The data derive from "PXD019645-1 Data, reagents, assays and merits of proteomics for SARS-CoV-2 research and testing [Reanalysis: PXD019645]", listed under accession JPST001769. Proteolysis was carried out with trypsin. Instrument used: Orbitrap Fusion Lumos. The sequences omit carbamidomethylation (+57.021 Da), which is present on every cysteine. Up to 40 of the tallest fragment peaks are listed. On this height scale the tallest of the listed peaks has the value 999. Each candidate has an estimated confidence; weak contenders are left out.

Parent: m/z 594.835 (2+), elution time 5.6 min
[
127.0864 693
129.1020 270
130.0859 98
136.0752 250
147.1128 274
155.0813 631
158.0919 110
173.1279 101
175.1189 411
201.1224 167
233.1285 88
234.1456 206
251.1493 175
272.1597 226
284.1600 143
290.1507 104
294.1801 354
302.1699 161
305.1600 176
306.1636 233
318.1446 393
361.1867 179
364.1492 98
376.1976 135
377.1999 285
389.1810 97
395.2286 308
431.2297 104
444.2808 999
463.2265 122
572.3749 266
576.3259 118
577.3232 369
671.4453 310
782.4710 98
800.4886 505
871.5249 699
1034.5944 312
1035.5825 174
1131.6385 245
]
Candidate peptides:
1. GPYAEVKPLSK - 99%
Monoisotopic mass: 1187.6550 Da
Intensity explained: 65%
Backbone bonds with an ion: 9 of 10
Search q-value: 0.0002
Peak assignments:
- 127.0864: a2
- 129.1020: y1-H2O
- 130.0859: y1-NH3
- 136.0752: immonium Y
- 147.1128: y1
- 155.0813: b2
- 173.1279: internal LS-CO
- 201.1224: internal LS
- 234.1456: y2
- 290.1507: a3
- 318.1446: b3
- 361.1867: a4
- 364.1492: internal YAE
- 389.1810: b4
- 444.2808: y4
- 572.3749: y5
- 671.4453: y6
- 782.4710: y7-H2O
- 800.4886: y7
- 871.5249: y8
- 1034.5944: y9
- 1131.6385: y10